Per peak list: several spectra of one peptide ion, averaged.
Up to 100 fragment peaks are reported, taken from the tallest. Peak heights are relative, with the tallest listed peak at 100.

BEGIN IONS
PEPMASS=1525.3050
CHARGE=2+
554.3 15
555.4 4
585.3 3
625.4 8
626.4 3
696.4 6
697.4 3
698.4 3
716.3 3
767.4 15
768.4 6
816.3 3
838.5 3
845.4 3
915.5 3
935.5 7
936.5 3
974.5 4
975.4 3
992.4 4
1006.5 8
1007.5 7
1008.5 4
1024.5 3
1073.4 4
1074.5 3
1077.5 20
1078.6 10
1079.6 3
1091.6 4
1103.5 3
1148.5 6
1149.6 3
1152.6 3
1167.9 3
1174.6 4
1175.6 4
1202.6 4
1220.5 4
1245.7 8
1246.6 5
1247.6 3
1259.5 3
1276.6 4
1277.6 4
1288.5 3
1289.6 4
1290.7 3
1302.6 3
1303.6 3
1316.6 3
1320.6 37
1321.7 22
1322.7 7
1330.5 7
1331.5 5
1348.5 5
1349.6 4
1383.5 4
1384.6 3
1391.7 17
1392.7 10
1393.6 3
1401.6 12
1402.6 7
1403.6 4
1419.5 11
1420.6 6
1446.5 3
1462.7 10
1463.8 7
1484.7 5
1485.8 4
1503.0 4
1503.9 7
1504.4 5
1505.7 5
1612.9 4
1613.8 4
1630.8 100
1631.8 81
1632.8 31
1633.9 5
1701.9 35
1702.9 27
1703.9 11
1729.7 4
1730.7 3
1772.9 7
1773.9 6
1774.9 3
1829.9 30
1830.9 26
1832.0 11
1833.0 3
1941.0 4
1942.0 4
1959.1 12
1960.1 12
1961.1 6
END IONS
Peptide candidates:
1. TGSLIMIFEVEGAAPAAAPAKQEAAAPAPAAK | 99%
Modified residues: none
Chemical formula: C136H221N35O42S
Explained intensity: 71%
Residues the ladder does not order: T1-I5, M6-I7, F8-E9, P15-A16, P19-A20, P27-K32
Annotation: 554.3 y(6), 625.4 y(7), 696.4 y(8), 767.4 y(9), 1024.5 y(11), 1152.6 y(12), 1320.6 y(14), 1391.7 y(15), 1462.7 y(16), 1630.8 y(18), 1701.9 y(19), 1772.9 y(20), 1829.9 y(21), 915.5 y(21)++, 1959.1 y(22), 1289.6 y(27)++, 716.3 b(7), 992.4 b(9), 1091.6 b(10), 1220.5 b(11), 1277.6 b(12), 1419.5 b(14), 1077.5 b(22)++, 1006.5 y(11)-H2O, 1302.6 y(14)-H2O, 1612.9 y(18)-H2O, 1613.8 y(18)-NH3, 1941.0 y(22)-H2O, 585.3 b(6)-H2O, 698.4 b(7)-H2O, 845.4 b(8)-H2O, 974.5 b(9)-H2O, 1202.6 b(11)-H2O, 1259.5 b(12)-H2O, 1401.6 b(14)-H2O, 555.4 y(6) isotope, 626.4 y(7) isotope, 697.4 y(8) isotope, 768.4 y(9) isotope, 975.4 b(9)-H2O isotope, 1321.7 y(14) isotope, 1392.7 y(15) isotope, 1402.6 b(14)-H2O isotope, 1420.6 b(14) isotope, 1463.8 y(16) isotope, 1631.8 y(18) isotope, 1702.9 y(19) isotope, 1773.9 y(20) isotope, 1830.9 y(21) isotope, 1960.1 y(22) isotope

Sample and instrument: The sample derives from Escherichia coli. Ion dissociation was performed by CID. Expect fragment mass errors of up to 0.5 m/z.